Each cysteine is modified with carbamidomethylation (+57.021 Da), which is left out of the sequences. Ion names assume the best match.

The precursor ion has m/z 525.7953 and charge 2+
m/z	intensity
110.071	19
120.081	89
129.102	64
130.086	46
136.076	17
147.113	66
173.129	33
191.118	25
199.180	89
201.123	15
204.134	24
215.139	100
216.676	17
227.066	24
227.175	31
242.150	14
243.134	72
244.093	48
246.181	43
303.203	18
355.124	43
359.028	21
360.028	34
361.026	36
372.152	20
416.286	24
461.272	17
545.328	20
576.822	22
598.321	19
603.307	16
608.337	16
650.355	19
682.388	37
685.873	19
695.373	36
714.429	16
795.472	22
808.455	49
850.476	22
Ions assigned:
147.113: y1+
204.134: y2+
303.203: y3+
461.272: y5+
608.337: y6+
695.373: y7+
808.455: y8+
243.134: b2+
129.102: y1-H2O+
130.086: y1-NH3+
215.139: a2+
120.081: immonium F
Putative IDs: {"LELSFSAVGK": "99%"}
Modifications: none
Elemental formula: C48H79N11O15
Bonds covered: 7 of 9
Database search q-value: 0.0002
Order not fixed by the main ion series: L1-E2, S6-A7

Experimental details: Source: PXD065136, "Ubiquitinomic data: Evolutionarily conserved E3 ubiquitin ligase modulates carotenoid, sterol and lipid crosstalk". The sample analysed here came from Phaffia rhodozyma. Recorded for this sample: strain: CBS 6938; genotype: wild type; material: cells; time: 12 h culture; extract: K-ε-GG ubiquitin remnant peptide enrichment. Digestion: trypsin. Measured on Q Exactive HF-X (HCD).